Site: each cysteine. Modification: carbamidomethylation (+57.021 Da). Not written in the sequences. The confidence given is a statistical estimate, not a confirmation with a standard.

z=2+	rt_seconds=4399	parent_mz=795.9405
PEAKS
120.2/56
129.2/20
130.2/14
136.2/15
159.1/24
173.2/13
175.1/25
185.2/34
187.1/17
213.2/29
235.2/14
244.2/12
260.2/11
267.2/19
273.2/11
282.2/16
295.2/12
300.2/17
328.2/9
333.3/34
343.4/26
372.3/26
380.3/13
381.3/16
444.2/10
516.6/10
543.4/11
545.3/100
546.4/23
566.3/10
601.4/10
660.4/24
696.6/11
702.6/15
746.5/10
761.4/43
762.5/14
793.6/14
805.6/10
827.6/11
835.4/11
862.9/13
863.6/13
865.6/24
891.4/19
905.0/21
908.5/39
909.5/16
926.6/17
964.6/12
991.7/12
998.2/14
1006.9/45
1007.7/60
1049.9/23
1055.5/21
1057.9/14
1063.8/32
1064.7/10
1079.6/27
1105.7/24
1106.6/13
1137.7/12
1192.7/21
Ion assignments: 185.2 -> a(2); 213.2 -> b(2); 1079.6 -> y(11); 372.3 -> y(4); 865.6 -> y(9); 1192.7 -> y(12); 129.2 -> y(1)-H2O; 300.2 -> b(3); 381.3 -> b(4)-H2O; 282.2 -> b(3)-H2O; 702.6 -> y(8); 136.2 -> imm(Y); 964.6 -> y(10); 601.4 -> y(7)
Ranking:
1. LVSVIDVYTGTAPGAK (0.99)
PTMs: none
Formula: C72H119N17O23
Error: -0.0 ppm
Matched intensity: 21%
Backbone bonds with an ion: 9 of 15
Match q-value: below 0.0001

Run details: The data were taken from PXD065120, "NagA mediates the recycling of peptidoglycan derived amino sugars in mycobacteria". This one is from Mycolicibacterium smegmatis. Sample conditions: material: whole cells; medium: Middlebrook 7H9; time: mid-exponential phase (OD600 0.8); genotype: wild type. Cleaved with trypsin. Instrument for these spectra: Orbitrap Fusion. Fragment masses are of low resolution, good to about 0.5 m/z.